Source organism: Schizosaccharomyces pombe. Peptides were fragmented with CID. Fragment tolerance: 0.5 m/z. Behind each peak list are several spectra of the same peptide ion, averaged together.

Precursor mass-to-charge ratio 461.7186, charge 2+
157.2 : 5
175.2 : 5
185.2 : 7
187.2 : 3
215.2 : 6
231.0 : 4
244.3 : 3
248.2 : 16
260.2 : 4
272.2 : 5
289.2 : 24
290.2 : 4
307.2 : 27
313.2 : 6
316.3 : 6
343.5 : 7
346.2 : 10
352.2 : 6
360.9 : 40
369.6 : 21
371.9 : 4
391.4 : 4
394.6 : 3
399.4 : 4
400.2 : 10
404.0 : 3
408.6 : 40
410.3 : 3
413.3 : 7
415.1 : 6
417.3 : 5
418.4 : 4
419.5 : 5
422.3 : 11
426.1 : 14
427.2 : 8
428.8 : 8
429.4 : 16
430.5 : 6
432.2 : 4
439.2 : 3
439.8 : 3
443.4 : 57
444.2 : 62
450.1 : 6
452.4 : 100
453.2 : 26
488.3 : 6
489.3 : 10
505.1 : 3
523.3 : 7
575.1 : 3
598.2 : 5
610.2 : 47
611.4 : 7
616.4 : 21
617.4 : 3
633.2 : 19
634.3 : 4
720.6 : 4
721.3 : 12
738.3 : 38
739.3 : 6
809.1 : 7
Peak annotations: 452.4: precursor-H2O^2; 610.2: y5; 360.9: y6-H2O^2; 738.3: y6; 307.2: y2; 289.2: y2-H2O; 369.6: y6^2; 616.4: b6; 721.3: y6-NH3; 422.3: y3; 400.2: b4; 185.2: b2; 523.3: y4; 313.2: b3; 739.3: y6 isotope; 157.2: a2; 617.4: b6 isotope
Possible identities:
#1 LAQSTDC(cam)K [near certain]
PTMs: carbamidomethylation on C7
Elemental formula: C36H63N11O15S
Bonds covered: 5 of 7
Order not fixed by the main ion series: L1-A2, C7-K8